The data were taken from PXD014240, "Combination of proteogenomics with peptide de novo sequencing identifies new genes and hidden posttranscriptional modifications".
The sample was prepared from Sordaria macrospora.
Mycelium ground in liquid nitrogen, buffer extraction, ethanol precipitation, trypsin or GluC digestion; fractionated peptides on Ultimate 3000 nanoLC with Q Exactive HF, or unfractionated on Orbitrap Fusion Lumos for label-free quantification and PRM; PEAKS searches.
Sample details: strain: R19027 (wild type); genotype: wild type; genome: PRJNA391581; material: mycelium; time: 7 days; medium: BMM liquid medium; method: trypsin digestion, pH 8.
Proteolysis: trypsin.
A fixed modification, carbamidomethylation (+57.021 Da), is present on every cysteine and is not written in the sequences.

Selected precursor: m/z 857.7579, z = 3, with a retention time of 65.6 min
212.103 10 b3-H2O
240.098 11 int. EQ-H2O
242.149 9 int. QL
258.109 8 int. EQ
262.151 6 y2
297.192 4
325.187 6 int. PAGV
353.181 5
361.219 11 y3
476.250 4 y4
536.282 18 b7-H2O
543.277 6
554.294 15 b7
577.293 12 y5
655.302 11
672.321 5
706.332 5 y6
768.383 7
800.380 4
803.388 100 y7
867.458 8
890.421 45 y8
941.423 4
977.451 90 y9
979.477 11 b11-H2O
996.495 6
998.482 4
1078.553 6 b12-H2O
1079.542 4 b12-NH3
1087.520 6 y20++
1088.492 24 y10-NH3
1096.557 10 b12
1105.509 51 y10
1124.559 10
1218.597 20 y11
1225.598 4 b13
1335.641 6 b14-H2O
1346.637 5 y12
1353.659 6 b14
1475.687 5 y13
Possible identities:
1) GTAPAGVSQDLVEQLQSSPETDVSR [99%]
Modifications: none; Theoretical neutral mass: 2570.2460 Da; Precursor error: +2.3 ppm; Explained intensity: 87%; Bond coverage: 14 of 24; Protein match: Uncharacterized protein (SMACR_05457, A0A8S8ZPK0); Residues: 18-42; Taxon: Sordaria macrospora; Precursor neutral mass: 2570.252 Da